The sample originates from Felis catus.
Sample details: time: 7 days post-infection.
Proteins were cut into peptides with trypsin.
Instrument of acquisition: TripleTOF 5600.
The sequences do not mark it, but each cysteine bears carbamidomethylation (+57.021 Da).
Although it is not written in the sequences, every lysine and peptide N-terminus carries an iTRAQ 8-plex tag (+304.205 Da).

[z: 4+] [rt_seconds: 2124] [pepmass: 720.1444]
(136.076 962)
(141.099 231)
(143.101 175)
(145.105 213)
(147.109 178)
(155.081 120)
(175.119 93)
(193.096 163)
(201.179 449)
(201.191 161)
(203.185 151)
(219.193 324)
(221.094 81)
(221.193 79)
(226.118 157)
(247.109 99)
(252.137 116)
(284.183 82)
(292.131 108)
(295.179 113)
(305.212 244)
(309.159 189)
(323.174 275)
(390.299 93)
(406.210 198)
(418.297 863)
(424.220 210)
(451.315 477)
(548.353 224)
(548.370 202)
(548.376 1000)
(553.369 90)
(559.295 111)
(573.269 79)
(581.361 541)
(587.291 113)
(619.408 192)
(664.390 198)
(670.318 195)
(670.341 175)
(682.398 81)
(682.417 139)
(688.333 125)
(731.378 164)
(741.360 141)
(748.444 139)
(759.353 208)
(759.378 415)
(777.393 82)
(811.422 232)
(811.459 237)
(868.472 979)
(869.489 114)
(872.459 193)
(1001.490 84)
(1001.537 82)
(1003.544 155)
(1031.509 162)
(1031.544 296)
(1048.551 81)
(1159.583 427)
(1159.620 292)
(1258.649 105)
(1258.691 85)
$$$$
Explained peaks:
451.315: y1 +K
548.370: y2 +P
619.408: y3 +A
748.444: y4 +E
418.297: b1 +L
581.361: b2 +Y
682.398: b3 +T
811.459: b4 +E
868.472: b5 +G
1031.544: b6 +Y
1159.583: b7 +Q
1258.649: b8 +V
664.390: b3-H2O
390.299: a1
553.369: a2
1003.544: a6
226.118: internal PGA
323.174: internal PPGA
424.220: internal PPGAT
136.076: imm. Y
305.212: cleaved tag
Top candidate: LYTEGYQVPPGATYTAIEAPK
Assignment confidence: almost certain, 99%
Mods: only the fixed ones; Elemental formula: C119[13C]14H205N29[15N]2O39; Bond coverage: 12 of 20; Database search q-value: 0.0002; Source protein: NADH dehydrogenase [ubiquinone] iron-sulfur protein 2, mitochondrial (NDUFS2, A0ABI7XYQ6); Order not shown by the fragments: P9-I17